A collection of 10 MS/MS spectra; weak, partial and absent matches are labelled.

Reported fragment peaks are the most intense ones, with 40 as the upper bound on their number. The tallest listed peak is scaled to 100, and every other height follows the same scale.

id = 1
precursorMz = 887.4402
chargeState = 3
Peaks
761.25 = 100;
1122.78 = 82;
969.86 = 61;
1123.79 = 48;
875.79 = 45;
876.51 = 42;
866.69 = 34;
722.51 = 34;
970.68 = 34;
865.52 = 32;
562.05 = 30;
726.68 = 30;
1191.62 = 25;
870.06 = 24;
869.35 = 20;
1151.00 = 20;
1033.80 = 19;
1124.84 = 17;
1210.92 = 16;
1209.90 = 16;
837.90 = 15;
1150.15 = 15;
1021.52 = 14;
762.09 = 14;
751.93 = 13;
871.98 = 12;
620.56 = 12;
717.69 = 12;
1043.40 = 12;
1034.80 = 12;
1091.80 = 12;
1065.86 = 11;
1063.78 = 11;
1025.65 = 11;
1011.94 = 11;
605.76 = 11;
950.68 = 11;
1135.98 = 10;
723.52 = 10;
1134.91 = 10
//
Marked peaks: y10^2+ at 562.05, y11^2+ at 605.76, y6 at 620.56, b12^2+ at 726.68, b17-H2O^2+ at 1011.94, y9 at 1025.65, y10 at 1122.78, y10 M+1 at 1123.79, y20^2+ at 1150.15, b20^2+ at 1151.00
Proposed peptide: LFTIEQW[Dioxidation]LATDTSPYELSATVDK
Certainty: very low
Close rivals: none

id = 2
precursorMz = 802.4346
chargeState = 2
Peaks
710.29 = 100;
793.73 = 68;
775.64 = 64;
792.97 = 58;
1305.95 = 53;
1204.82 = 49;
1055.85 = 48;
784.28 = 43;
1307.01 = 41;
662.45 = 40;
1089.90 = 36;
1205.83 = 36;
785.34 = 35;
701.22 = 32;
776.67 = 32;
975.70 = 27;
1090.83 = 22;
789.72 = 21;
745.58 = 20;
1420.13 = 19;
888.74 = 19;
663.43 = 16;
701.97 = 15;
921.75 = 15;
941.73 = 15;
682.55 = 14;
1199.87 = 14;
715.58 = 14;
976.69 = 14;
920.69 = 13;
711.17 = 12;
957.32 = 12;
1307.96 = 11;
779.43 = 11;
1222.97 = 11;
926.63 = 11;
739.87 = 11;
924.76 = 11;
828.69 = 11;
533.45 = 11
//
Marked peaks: y5 at 533.45, y6 at 662.45, y6 M+1 at 663.43, y13^2+ at 710.29, b7 at 715.58, y14^2+ at 745.58, y7 at 775.64, y7 M+1 at 776.67, p-H2O^2+ at 792.97, b8 at 828.69, y8 at 888.74, b9-NH3 at 924.76, b9 at 941.73, y9 at 975.70, y9 M+1 at 976.69, y10 at 1089.90, y10 M+1 at 1090.83, b11 at 1199.87, y11 at 1204.82, y11 M+1 at 1205.83, y12 at 1305.95, y12 M+1 at 1307.01
Proposed peptide: IALTDNSIIEESLGK picked at isotope +1
Certainty: high
Close rivals: none
Mods: none
Formula: C69H119N17O26
Cleavages seen: 11 of 14

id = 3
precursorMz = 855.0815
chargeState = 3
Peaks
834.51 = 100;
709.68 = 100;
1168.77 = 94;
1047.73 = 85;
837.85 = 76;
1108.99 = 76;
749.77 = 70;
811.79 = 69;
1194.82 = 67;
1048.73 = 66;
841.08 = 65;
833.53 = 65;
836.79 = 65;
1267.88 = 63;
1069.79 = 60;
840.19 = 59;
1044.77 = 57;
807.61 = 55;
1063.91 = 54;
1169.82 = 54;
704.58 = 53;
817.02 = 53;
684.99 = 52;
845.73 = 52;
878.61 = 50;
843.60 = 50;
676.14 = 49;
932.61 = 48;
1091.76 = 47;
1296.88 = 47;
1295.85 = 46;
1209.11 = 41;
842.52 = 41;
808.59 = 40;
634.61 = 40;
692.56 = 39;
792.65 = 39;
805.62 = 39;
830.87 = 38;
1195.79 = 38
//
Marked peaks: b13^2+ at 634.61, b14^2+ at 684.99, y6 at 704.58, y7 at 833.53, y8 at 932.61, y9 at 1047.73, y9 M+1 at 1048.73, b11 at 1069.79, b21^2+ at 1108.99, b12 at 1168.77, b12 M+1 at 1169.82, y10 at 1194.82, y10 M+1 at 1195.79, b13 at 1267.88, y11 at 1295.85, y11 M+1 at 1296.88
Proposed peptide: AEQAQAQAEAAVVTFDVEDLEAEK picked at isotope +1
Certainty: fairly high
Close rivals: none
Mods: none
Formula: C109H172N28O43
Cleavages seen: 9 of 23

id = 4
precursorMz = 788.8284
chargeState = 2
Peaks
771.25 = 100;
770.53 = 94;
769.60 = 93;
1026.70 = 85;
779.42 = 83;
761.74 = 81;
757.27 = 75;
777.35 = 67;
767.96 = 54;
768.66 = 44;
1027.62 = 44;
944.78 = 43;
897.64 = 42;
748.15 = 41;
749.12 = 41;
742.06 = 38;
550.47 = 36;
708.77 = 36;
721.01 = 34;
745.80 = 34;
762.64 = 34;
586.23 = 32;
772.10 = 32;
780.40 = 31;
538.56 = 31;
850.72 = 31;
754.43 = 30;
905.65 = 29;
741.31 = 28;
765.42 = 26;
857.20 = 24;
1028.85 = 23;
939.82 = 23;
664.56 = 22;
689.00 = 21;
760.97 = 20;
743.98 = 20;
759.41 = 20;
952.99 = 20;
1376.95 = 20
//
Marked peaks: y6 at 538.56, b5 at 550.47, y8 at 768.66, p-H2O^2+ at 779.42, y9 at 897.64, y10 at 1026.70, y10 M+1 at 1027.62
Proposed peptide: YGDDVEETEGYGGGK picked at isotope +1
Certainty: medium
Close rivals: none

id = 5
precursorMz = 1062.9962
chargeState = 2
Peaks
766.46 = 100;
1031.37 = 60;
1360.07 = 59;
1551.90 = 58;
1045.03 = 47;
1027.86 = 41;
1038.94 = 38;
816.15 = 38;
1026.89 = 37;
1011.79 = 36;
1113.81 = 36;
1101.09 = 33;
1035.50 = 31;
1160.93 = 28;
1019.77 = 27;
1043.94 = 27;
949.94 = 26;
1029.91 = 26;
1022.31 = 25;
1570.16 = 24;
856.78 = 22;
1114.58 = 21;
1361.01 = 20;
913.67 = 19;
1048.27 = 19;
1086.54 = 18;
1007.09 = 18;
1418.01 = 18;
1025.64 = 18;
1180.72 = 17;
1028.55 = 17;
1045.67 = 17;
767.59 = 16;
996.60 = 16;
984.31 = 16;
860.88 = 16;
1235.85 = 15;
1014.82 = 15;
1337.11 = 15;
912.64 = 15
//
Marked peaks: -
Proposed peptide: no peptide assigned

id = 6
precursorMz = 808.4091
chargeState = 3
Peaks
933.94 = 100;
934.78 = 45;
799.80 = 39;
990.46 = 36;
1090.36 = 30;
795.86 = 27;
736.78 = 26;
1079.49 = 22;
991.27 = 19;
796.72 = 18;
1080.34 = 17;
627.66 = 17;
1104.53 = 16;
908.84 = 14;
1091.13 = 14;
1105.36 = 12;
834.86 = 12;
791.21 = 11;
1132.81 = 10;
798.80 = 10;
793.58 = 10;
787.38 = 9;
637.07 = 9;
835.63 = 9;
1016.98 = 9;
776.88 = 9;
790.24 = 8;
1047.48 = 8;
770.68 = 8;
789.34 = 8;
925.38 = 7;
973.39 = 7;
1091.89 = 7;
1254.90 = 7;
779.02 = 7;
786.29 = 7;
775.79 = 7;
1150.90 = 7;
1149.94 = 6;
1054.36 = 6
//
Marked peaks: y11^2+ at 637.07, y14^2+ at 834.86, y16^2+ at 933.94, y17^2+ at 990.46, b18^2+ at 1054.36, y19^2+ at 1104.53
Proposed peptide: VDDILPTHEEIKEEESIEPAK picked at isotope +2
Certainty: low
Close rivals: none

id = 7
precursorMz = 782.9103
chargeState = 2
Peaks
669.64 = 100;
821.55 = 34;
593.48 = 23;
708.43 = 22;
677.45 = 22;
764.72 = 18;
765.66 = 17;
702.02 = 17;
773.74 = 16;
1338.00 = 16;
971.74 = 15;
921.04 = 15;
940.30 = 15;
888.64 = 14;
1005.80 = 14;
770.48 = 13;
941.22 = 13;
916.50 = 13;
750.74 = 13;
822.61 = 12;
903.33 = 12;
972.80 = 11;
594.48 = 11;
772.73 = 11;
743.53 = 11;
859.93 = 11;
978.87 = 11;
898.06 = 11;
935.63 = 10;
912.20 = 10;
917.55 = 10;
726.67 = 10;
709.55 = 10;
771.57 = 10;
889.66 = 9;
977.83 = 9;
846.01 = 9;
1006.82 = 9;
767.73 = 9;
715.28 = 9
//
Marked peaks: y5 at 593.48, y5 M+1 at 594.48, y12^2+ at 669.64, y6 at 708.43, y6 M+1 at 709.55, b7 at 743.53, p-H2O^2+ at 773.74, y7 at 821.55, y7 M+1 at 822.61, b9 at 971.74, b9 M+1 at 972.80, y9 at 1005.80, y9 M+1 at 1006.82, y12 at 1338.00
Proposed peptide: LLANM[Oxidation]AILDPDSFK picked at isotope +1
Certainty: medium
Close rivals: none

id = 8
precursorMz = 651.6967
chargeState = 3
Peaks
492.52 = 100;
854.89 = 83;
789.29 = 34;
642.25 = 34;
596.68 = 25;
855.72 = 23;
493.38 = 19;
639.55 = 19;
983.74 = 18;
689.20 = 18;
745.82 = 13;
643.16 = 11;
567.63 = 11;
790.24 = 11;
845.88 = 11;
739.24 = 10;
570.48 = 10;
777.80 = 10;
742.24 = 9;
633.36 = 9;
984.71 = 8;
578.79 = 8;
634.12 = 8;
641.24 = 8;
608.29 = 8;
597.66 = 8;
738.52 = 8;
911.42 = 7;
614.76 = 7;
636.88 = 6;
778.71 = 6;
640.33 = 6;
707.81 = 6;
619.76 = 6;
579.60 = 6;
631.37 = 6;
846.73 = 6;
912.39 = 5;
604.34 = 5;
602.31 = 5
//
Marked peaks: y11^2+ at 631.37, b11^2+ at 636.88, y12^2+ at 689.20, y13^2+ at 738.52, b13^2+ at 742.24, y14^2+ at 789.29, y15^2+ at 854.89
Proposed peptide: MLMTVDENLKPLPVPVR picked at isotope +1
Certainty: high
Close rivals: none
Mods: none
Formula: C87H150N22O24S2
Cleavages seen: 7 of 16

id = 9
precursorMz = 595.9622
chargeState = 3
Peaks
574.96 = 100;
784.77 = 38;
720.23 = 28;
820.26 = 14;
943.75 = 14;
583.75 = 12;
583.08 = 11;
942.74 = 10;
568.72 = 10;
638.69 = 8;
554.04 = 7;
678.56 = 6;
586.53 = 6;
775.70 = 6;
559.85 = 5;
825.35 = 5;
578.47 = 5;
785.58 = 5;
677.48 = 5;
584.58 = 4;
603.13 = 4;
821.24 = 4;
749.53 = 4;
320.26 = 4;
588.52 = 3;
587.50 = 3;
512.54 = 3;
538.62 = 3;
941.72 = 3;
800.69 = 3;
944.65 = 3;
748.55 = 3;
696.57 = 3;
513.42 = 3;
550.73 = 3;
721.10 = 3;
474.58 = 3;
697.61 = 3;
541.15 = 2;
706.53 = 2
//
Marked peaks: y9^2+ at 603.13, y10^2+ at 638.69, y11^2+ at 720.23, y12^2+ at 784.77, y13^2+ or b13^2+ at 820.26
Proposed peptide: M[Oxidation]AEYAEQLW[Dioxidation]DLLKK
Certainty: medium
Close rivals: none

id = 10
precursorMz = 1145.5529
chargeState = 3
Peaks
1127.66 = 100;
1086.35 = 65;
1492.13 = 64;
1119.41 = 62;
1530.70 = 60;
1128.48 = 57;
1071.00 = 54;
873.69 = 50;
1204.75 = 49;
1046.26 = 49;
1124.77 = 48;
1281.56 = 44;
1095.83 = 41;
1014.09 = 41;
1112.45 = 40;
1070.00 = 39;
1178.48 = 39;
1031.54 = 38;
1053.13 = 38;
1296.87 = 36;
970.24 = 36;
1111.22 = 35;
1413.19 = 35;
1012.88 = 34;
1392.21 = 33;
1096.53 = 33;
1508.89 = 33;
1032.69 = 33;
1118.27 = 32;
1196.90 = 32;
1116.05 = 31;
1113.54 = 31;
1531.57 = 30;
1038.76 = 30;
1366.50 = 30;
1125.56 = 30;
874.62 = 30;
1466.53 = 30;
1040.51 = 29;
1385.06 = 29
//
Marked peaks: y9 at 873.69, y9 M+1 at 874.62, y18^2+ at 970.24, b17^2+ at 1012.88, b18^2+ at 1070.00, y20^2+ at 1127.66, y21^2+ at 1178.48, b21^2+ at 1281.56
Proposed peptide: AQVEEFYVITWESGKEQIFEM[Oxidation]PTGGAAIMR picked at isotope +1
Certainty: low
Close rivals: AQVEEFYVITWESGKEQ[Deamidated]IFEM[Oxidation]PTGGAAIMR, very low

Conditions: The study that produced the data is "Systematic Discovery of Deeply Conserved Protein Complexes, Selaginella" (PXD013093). Species of origin: Selaginella moellendorffii. Co-fractionation mass spectrometry of a native protein extract from the spike moss Selaginella moellendorffii to discover conserved protein complexes. One extract from green tissue was separated by size exclusion chromatography and by a triple-column ion exchange series, and each fraction was analysed by LC-MS/MS. Enzyme: trypsin. Instrument used: Orbitrap Fusion Lumos. Fragment m/z values are accurate only to about 0.5.